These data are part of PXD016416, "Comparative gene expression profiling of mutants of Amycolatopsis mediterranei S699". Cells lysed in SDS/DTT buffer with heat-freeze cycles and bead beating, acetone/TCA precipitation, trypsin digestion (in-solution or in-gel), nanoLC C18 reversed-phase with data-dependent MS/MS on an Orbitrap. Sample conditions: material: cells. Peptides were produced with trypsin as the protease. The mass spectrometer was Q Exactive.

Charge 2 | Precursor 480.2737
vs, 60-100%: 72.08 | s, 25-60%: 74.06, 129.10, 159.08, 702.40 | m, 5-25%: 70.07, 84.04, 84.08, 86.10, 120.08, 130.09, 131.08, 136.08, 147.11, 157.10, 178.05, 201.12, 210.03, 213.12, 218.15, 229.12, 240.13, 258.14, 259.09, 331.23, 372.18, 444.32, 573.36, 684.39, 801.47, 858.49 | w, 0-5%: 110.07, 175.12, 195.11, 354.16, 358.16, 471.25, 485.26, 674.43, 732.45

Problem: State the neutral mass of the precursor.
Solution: With 1.00728 as the proton mass, (m/z − 1.00728) × 2 = 958.533 Da.

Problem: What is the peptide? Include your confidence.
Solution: TGVEEILAK
How sure: near certain, 99%

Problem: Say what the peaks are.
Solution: V immonium at 72.08; y6 at 702.40; a1 at 74.06; b2 at 159.08; y1-H2O at 129.10; L/I immonium at 86.10; y2 at 218.15; y5 at 573.36; a2 at 131.08; y3 at 331.23; y8 at 858.49; y1 at 147.11; y7 at 801.47; K-NH3 immonium at 84.08; internal EEI at 372.18; y4 at 444.32; b3 at 258.14; y6-H2O at 684.39; E-H2O immonium at 84.04; y2-NH3 at 201.12; internal VE at 229.12; y1-NH3 at 130.09; internal EE at 259.09; internal GV at 157.10; b3-H2O at 240.13; internal EEIL at 485.26; internal EEI-H2O at 354.16; internal VEE at 358.16

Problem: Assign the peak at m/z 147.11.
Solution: m/z 147.11: y1, the last residue (K), charge 1+.